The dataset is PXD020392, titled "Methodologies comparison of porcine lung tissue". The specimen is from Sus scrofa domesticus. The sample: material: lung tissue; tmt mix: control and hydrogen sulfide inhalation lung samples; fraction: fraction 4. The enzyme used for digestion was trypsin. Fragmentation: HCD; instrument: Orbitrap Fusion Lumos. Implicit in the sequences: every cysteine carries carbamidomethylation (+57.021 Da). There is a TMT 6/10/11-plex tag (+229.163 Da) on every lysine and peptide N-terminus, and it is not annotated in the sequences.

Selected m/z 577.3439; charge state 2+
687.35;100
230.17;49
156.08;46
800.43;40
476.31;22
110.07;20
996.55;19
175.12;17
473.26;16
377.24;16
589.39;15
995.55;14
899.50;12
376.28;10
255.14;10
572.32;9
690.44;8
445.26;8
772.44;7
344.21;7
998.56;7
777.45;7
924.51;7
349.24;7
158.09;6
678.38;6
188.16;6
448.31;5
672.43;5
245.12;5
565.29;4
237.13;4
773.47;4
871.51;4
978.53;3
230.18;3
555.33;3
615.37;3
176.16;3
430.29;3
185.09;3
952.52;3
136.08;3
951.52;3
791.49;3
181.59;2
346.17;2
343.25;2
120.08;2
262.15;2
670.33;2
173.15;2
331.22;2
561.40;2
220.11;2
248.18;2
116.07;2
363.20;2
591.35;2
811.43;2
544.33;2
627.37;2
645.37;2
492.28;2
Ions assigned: [(175.12, "y1"), (262.15, "y2"), (363.20, "y3"), (565.29, "y5"), (678.38, "y6"), (777.45, "y7"), (377.24, "b1"), (476.31, "b2"), (589.39, "b3"), (690.44, "b4"), (791.49, "b5"), (158.09, "y1-NH3"), (245.12, "y2-NH3"), (346.17, "y3-NH3"), (672.43, "b4-H2O"), (773.47, "b5-H2O"), (349.24, "a1"), (448.31, "a2"), (561.40, "a3"), (120.08, "immonium F"), (230.17, "intact tag")]
Peptide candidates:
1. FVITTTSR, probability 99%
Modifications: only the fixed ones | Calculated monoisotopic mass: 1152.6706 Da | Error: +2.3 ppm | Matched intensity: 32% | Cleavages seen: 7 of 7 | Protein: Structural maintenance of chromosomes flexible hinge domain-containing protein 1 (SMCHD1, I3L5I4) | Location: 69-76 | Measured neutral mass: 1152.673 Da